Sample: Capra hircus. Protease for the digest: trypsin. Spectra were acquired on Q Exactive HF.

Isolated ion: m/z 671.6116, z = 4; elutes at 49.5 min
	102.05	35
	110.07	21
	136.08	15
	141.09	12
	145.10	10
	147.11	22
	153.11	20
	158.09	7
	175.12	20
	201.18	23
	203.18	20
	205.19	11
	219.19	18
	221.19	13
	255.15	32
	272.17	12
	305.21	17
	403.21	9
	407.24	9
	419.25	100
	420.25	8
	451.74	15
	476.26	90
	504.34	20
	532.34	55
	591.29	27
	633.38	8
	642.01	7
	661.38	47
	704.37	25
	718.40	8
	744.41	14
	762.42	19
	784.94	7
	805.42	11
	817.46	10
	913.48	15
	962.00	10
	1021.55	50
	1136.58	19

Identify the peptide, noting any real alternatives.
(itraq8)-NLETPPC(cam)K(itraq8)NGFLLDGFPR
ID confidence: near certain, 99%
Competing matches: -

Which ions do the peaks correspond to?
419.25 b1 | 476.26 y4 | 532.34 b2 | 1021.55 y9 | 661.38 b3 | 102.05 immonium E | 255.15 y2-17 | 591.29 y5 | 704.37 y6 | 175.12 y1 | 504.34 a2 | 762.42 b4 | 744.41 b4-18 | 272.17 y2 | 817.46 y7 | 633.38 a3 | 158.09 y1-17